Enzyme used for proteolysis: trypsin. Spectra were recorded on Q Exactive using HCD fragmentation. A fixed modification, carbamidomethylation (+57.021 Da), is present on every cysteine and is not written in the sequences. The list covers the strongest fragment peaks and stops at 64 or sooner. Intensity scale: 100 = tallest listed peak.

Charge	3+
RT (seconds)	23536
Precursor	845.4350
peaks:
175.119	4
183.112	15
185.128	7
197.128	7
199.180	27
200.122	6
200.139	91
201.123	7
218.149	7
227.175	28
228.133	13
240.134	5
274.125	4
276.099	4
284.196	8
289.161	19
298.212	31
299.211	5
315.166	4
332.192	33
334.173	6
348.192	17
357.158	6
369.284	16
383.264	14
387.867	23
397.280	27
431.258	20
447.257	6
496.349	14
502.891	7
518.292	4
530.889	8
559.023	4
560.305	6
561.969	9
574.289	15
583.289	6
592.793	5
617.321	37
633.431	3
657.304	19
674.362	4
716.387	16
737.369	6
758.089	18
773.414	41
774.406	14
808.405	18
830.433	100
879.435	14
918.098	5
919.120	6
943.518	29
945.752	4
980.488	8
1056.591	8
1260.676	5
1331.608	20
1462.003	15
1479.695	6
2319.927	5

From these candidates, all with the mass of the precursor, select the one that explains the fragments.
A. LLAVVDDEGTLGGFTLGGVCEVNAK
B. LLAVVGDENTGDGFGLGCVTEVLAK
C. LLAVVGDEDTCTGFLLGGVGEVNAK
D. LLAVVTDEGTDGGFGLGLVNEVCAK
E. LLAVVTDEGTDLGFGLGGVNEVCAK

Candidate C, LLAVVGDEDTCTGFLLGGVGEVNAK. The b and y ion matches total 9 for A, 5 for B, 16 for C, 5 for D and 5 for E.

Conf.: secure, 99%
Peak identities: 185.128 -> int. LA | 199.180 -> a2+ | 200.139 -> y2-H2O+ | 201.123 -> y2-NH3+ | 218.149 -> y2+ | 227.175 -> b2+ | 228.133 -> int. LGG | 284.196 -> int. LAV | 298.212 -> b3+ | 315.166 -> y3-NH3+ | 332.192 -> y3+ | 369.284 -> a4+ | 383.264 -> int. LAVV | 397.280 -> b4+ | 431.258 -> y4+ | 496.349 -> b5+ | 560.305 -> y5+ | 617.321 -> y6+ | 716.387 -> y7+ | 773.414 -> y8+ | 830.433 -> y9+ | 943.518 -> y10+ | 1056.591 -> y11+ | 1260.676 -> y13+ | 1331.608 -> b13+